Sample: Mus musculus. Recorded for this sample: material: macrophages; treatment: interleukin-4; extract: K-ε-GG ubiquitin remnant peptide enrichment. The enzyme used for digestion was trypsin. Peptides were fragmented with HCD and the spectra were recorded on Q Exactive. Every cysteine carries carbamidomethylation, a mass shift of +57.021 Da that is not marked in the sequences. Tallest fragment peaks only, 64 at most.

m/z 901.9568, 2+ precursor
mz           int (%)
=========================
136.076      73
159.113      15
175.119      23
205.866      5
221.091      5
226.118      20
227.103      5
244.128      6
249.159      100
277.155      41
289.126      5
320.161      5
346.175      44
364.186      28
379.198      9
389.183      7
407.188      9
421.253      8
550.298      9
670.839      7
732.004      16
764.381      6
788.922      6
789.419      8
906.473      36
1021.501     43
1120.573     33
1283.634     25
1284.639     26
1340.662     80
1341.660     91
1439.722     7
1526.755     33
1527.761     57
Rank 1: YISVGYVDNK(gg)EFVR 99%
PTMs: a diglycine remnant of ubiquitin on K10
Backbone bonds with an ion: 10 of 13
Order not fixed by the main ion series: Y1-I2, N9-K10, F12-V13
Annotated peaks: [(136.08, "imm(Y)"), (175.12, "y1"), (221.09, "internal GY"), (226.12, "internal SVG-H2O"), (244.13, "internal SVG"), (249.16, "a2"), (277.16, "b2"), (320.16, "internal VGY"), (346.18, "b3-H2O"), (364.19, "b3"), (421.25, "y3"), (550.30, "y4"), (670.84, "y10²⁺"), (906.47, "y6"), (1021.50, "y7"), (1120.57, "y8"), (1283.63, "y9"), (1284.64, "y9 iso1"), (1340.66, "y10"), (1341.66, "y10 iso1"), (1439.72, "y11"), (1526.76, "y12"), (1527.76, "y12 iso1")]